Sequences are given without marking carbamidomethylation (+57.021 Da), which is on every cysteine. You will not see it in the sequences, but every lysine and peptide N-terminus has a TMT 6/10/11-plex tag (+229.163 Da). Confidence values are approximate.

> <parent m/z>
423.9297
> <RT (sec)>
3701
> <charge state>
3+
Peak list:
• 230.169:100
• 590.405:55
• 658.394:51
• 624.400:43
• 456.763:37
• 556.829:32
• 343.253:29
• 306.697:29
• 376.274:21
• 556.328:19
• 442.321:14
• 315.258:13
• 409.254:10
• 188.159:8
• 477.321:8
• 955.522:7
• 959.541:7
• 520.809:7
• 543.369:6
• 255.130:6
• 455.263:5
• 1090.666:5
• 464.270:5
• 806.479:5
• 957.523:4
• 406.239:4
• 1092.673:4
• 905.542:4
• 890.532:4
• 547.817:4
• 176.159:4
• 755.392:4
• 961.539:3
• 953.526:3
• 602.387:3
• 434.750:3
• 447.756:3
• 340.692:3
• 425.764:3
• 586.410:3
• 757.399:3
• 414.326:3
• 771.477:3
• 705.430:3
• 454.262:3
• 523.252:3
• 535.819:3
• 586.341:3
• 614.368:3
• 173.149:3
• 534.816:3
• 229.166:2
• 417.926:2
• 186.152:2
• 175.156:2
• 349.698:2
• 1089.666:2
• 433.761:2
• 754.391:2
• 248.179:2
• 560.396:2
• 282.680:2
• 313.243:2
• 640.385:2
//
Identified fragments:
376.274 y1 +K
477.321 y2 +T
590.405 y3 +L
464.270 y6²⁺ +VTD(+21.98)
343.253 b1 +L
442.321 b2 +V
543.369 b3 +T
455.263 y6-H2O²⁺
315.258 a1
414.326 a2
417.926 prec-H2O³⁺
230.169 whole tag
Likeliest peptide: LVTDLTK plus a sodium ion in place of a proton (+21.982 Da), site not determined (90%)
Precursor neutral mass: 1268.767 Da

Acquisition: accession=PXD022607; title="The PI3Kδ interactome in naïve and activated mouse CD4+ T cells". The origin of the sample is Mus musculus. Recorded for this sample: material: CD4+ T cell blasts; extract: streptavidin affinity purification; mixed: p110δ-AviTag vs control pull-down, unstimulated vs TCR-stimulated. Enzyme used for proteolysis: trypsin. Mass spectrometer Q Exactive Plus, fragmentation HCD.